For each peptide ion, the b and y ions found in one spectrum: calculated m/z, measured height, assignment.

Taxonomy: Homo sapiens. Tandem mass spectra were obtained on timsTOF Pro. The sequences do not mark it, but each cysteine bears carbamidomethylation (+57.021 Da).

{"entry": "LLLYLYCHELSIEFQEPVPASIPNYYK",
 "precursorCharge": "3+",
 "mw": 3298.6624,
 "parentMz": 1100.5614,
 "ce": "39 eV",
 "mz_values": [227.175, 310.176, 473.239, 503.323, 526.774, 587.282, 603.305, 616.407, 624.835, 684.335, 689.356, 703.363, 753.385, 759.905, 797.419, 824.426, 826.920, 884.451, 891.441, 897.960, 947.983, 955.488, 961.990, 1026.511, 1052.541, 1075.037, 1124.572, 1151.609, 1208.616, 1248.662, 1308.675, 1318.686, 1342.639, 1377.705, 1405.718, 1495.754, 1505.763, 1518.802],
 "intensity_values": [30, 33, 36, 25, 67, 25, 37, 27, 25, 100, 44, 25, 20, 38, 5, 24, 30, 28, 32, 33, 21, 9, 30, 23, 38, 33, 40, 29, 33, 22, 33, 38, 13, 22, 4, 21, 18, 27],
 "annotation": ["b2", "y2", "y3", "b4", "y9 2+", "y4", "b9 2+", "b5", "y11 2+", "y5", "y12 2+", "b11 2+", "y13 2+", "b12 2+", "y6", "b13 2+", "y14 2+", "y7", "y15 2+", "b14 2+", "y16 2+", "y8", "b15 2+", "b16 2+", "y9", "b17 2+", "b18 2+", "y10", "b20 2+", "y11", "b22 2+", "b10", "y22 2+", "y12", "b11", "b25 2+", "y13", "b12"]}

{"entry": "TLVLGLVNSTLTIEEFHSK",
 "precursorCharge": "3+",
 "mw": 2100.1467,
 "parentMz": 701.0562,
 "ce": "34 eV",
 "mz_values": [215.139, 234.145, 314.207, 371.204, 427.292, 484.313, 518.272, 552.290, 647.315, 776.357, 809.428, 837.938, 889.441, 894.481, 897.540, 944.015, 990.489, 1103.573, 1204.621, 1405.696, 1504.764],
 "intensity_values": [69, 43, 100, 77, 27, 54, 7, 76, 32, 54, 55, 59, 70, 73, 34, 69, 42, 25, 22, 31, 34],
 "annotation": ["b2", "y2", "b3", "y3", "b4", "b5", "y4", "y9 2+", "y5", "y6", "y14 2+", "y15 2+", "y7", "y16 2+", "b9", "y17 2+", "y8", "y9", "y10", "y12", "y13"]}

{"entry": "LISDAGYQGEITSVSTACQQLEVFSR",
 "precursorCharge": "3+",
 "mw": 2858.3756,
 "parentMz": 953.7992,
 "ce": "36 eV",
 "mz_values": [262.151, 409.219, 429.234, 500.271, 508.288, 583.785, 619.303, 637.330, 669.827, 713.343, 720.356, 750.414, 762.877, 848.415, 878.473, 913.459, 977.981, 1006.532, 1034.479, 1147.563, 1166.562, 1180.563, 1237.599, 1425.679],
 "intensity_values": [39, 100, 40, 10, 31, 37, 38, 26, 60, 37, 30, 21, 30, 30, 29, 47, 30, 31, 27, 17, 28, 5, 19, 13],
 "annotation": ["y2", "y3", "b4", "b5", "y4", "y9 2+", "y10 2+", "y5", "y11 2+", "y12 2+", "b7", "y6", "y13 2+", "b8", "y7", "y16 2+", "y17 2+", "y8", "b10", "b11", "y9", "y21 2+", "y10", "y12"]}

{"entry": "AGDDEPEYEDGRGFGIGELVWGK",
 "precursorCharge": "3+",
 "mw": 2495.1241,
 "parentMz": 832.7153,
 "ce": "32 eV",
 "mz_values": [359.120, 390.214, 488.162, 489.282, 553.306, 585.215, 602.366, 667.760, 688.378, 714.258, 731.409, 745.891, 788.430, 810.412, 877.321, 891.944, 901.514, 956.465, 1004.992, 1006.364, 1069.513, 1127.027, 1147.006, 1184.540, 1213.051, 1375.748],
 "intensity_values": [4, 37, 100, 24, 29, 33, 35, 34, 51, 31, 22, 55, 38, 32, 22, 29, 32, 29, 50, 27, 24, 33, 30, 29, 37, 28],
 "annotation": ["b4", "y3", "b5", "y4", "y10 2+", "b6", "y5", "b12 2+", "y13 2+", "b7", "y6", "y14 2+", "y7", "y15 2+", "b8", "y16 2+", "y8", "y17 2+", "y18 2+", "b9", "y19 2+", "y20 2+", "b21 2+", "y21 2+", "y22 2+", "y13"]}

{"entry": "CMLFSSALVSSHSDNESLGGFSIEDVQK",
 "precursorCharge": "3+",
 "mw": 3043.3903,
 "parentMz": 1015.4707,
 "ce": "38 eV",
 "mz_values": [292.078, 374.240, 405.162, 818.425, 883.380, 910.416, 974.948, 1022.515, 1079.537],
 "intensity_values": [60, 14, 81, 100, 67, 85, 90, 53, 49],
 "annotation": ["b2", "y3", "b3", "y7", "b16 2+", "b8", "y18 2+", "y9", "y10"]}

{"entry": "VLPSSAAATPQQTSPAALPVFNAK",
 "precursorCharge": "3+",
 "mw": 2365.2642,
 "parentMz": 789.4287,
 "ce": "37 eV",
 "mz_values": [213.160, 240.134, 332.193, 338.195, 397.245, 479.261, 484.277, 514.300, 555.314, 557.816, 626.351, 672.370, 675.382, 697.388, 784.925, 788.466, 798.436, 859.504, 895.488, 930.541, 1027.594, 1077.563, 1114.625, 1151.605, 1215.673],
 "intensity_values": [42, 45, 100, 68, 41, 29, 45, 76, 57, 53, 16, 44, 93, 41, 13, 68, 36, 31, 42, 31, 45, 39, 36, 27, 22],
 "annotation": ["b2", "y4 2+", "y3", "y6 2+", "b4", "y4", "b5", "y10 2+", "b6", "y11 2+", "b7", "y13 2+", "y6", "b8", "y15 2+", "y7", "b9", "y8", "b10", "y9", "y10", "y22 2+", "y11", "b12", "y12"]}

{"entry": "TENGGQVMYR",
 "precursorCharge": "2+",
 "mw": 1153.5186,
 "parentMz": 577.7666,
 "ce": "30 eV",
 "mz_values": [338.182, 469.223, 568.291, 587.242, 753.371, 810.393, 924.436],
 "intensity_values": [94, 100, 74, 50, 55, 8, 78],
 "annotation": ["y2", "y3", "y4", "b6", "y6", "y7", "y8"]}

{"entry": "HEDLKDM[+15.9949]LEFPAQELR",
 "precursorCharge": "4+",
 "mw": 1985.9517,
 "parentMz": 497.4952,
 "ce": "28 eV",
 "mz_values": [288.203, 369.674, 382.136, 417.246, 443.192, 495.220, 499.734, 545.304, 564.255, 616.341, 623.315, 637.790, 686.316, 713.394, 738.342, 860.462, 885.377, 1127.504, 1274.572],
 "intensity_values": [55, 64, 46, 57, 59, 49, 51, 79, 72, 100, 49, 53, 32, 30, 75, 23, 18, 36, 30],
 "annotation": ["y2", "b6 2+", "b3", "y3", "b7 2+", "b4", "b8 2+", "y4", "b9 2+", "y5", "b5", "b10 2+", "b11 2+", "y6", "b6", "y7", "b7", "b9", "b10"]}

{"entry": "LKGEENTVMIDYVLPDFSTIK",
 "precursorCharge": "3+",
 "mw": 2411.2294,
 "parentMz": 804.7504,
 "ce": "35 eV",
 "mz_values": [242.186, 361.245, 404.216, 428.250, 448.277, 460.758, 501.750, 595.345, 615.805, 671.336, 697.337, 710.372, 772.384, 807.425, 871.452, 871.458, 920.509, 982.987, 1002.492, 1019.577, 1115.577, 1182.641, 1230.604, 1297.667],
 "intensity_values": [43, 51, 57, 42, 43, 56, 55, 45, 100, 39, 50, 43, 76, 75, 47, 39, 48, 61, 38, 45, 36, 44, 12, 73],
 "annotation": ["b2", "y3", "y7 2+", "b4", "y4", "y8 2+", "b9 2+", "y5", "b11 2+", "b6", "b12 2+", "y6", "b7", "y7", "b8", "y15 2+", "y8", "b17 2+", "b9", "y9", "b10", "y10", "b11", "y11"]}

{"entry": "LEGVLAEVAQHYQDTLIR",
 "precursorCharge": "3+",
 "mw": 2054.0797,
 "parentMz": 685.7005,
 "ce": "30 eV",
 "mz_values": [243.134, 300.155, 399.224, 502.335, 512.308, 617.362, 622.823, 672.357, 772.397, 828.939, 878.473, 884.449, 906.984, 908.484, 971.505, 1045.542, 1173.601],
 "intensity_values": [86, 45, 65, 69, 64, 78, 100, 77, 75, 47, 37, 64, 40, 45, 92, 48, 40],
 "annotation": ["b2", "b3", "b4", "y4", "b5", "y5", "y10 2+", "y11 2+", "y13 2+", "y14 2+", "y15 2+", "b16 2+", "y16 2+", "y7", "y17 2+", "y8", "y9"]}

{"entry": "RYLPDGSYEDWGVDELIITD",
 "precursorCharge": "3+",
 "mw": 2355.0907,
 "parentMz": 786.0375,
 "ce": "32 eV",
 "mz_values": [235.092, 320.172, 433.256, 598.765, 691.804, 702.357, 720.315, 789.389, 818.414, 891.884, 948.426, 952.452, 974.504, 1196.522, 1275.610],
 "intensity_values": [71, 92, 100, 61, 81, 71, 61, 56, 31, 79, 80, 50, 20, 35, 34],
 "annotation": ["y2", "b2", "b3", "b10 2+", "b11 2+", "b6", "b12 2+", "b7", "y7", "b15 2+", "b16 2+", "b8", "y9", "b10", "y11"]}

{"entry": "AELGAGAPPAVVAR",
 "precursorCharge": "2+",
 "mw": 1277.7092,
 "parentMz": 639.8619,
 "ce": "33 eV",
 "mz_values": [314.171, 371.193, 442.230, 499.251, 570.288, 612.383, 709.436, 780.473, 835.431, 837.494, 908.531, 934.499, 965.553, 1078.637],
 "intensity_values": [30, 17, 17, 17, 14, 15, 100, 14, 2, 51, 9, 2, 25, 12],
 "annotation": ["b3", "b4", "b5", "b6", "b7", "y6", "y7", "y8", "b10", "y9", "y10", "b11", "y11", "y12"]}

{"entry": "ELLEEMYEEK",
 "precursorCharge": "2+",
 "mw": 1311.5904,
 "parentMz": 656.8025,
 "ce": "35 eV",
 "mz_values": [243.134, 356.218, 568.261, 699.302, 828.344, 957.387, 1070.471],
 "intensity_values": [55, 77, 64, 100, 63, 39, 11],
 "annotation": ["b2", "b3", "y4", "y5", "y6", "y7", "y8"]}